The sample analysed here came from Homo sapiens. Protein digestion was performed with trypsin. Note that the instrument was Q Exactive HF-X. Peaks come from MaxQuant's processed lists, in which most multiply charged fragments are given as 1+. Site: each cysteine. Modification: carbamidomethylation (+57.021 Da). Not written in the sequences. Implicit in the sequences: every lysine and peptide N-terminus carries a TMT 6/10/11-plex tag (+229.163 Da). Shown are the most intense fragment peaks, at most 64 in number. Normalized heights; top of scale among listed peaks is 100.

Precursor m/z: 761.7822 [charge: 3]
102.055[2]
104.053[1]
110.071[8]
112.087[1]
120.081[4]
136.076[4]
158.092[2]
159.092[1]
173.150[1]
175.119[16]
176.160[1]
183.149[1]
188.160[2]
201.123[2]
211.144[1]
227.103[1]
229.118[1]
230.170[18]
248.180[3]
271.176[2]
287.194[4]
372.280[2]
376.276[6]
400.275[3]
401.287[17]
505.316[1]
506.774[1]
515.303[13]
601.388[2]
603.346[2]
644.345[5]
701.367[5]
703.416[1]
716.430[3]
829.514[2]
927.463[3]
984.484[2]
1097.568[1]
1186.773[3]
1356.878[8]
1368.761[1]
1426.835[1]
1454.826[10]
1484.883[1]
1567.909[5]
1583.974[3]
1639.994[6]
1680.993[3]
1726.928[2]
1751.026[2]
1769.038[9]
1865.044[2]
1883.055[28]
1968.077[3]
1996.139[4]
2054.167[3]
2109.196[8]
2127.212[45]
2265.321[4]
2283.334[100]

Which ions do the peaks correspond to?
  175.119 y1 +R
  401.287 y3 +II
  603.346 y5 +SD
  716.430 y6 +I
  829.514 y7 +L
  1186.773 y8 +K
  1356.878 y10 +GL
  1639.994 y13 +GPE
  1769.038 y14 +E
  287.194 b1 +G
  400.275 b2 +I
  515.303 b3 +D
  644.345 b4 +E
  701.367 b5 +G
  927.463 b7 +PE
  984.484 b8 +G
  1097.568 b9 +L
  1454.826 b10 +K
  1567.909 b11 +L
  1680.993 b12 +I
  1883.055 b14 +SD
  1996.139 b15 +I
  158.092 y1-NH3
  271.176 y2-NH3
  1865.044 b14-H2O
  372.280 a2
  1426.835 a10
  2283.334 p
  201.123 int. IS
  227.103 int. PE
  229.118 int. ID
  102.055 immonium E
  112.087 immonium R-NH3
  230.170 whole tag

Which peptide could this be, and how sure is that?
#1 GIDEGPEGLKLISDIIR, 0.99